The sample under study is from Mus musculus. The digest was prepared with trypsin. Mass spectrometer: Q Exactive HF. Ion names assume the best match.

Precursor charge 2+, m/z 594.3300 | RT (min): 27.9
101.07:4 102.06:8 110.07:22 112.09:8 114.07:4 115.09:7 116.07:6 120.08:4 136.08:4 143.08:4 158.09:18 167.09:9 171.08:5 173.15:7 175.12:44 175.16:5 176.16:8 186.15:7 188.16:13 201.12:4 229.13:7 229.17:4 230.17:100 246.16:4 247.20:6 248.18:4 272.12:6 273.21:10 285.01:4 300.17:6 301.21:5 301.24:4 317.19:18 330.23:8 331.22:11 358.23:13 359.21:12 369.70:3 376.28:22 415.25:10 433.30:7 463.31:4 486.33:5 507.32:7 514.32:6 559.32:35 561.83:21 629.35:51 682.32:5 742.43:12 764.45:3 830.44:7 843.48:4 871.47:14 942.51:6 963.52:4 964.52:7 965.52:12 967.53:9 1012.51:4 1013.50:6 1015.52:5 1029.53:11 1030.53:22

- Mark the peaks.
  y1 (175.12), y2 (246.16), y3 (317.19), y5 (559.32), y8 (830.44), b1 (358.23), b2 (415.25), b3 (514.32), b4 (629.35), b5 (742.43), b6 (871.47), b7 (942.51), y1-NH3 (158.09), y2-NH3 (229.13), y3-NH3 (300.17), a1 (330.23), a3 (486.33), a6 (843.48), int(GVD) (272.12), imm Q (101.07), imm E (102.06), imm R-NH3 (112.09), whole tag (230.17)

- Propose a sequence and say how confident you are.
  {"(+229.16)-QGVDIEAAR": 0.90}

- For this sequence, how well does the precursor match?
  The deviation from the calculated m/z of 594.3327 is -4.6 ppm.

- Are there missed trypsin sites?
  It has none.

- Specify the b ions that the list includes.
  b1, b2, b3, b4, b5, b6 and b7.

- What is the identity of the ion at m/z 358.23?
  At m/z 358.23 the ion is b1, which denotes the first residue (Q), charge 1+.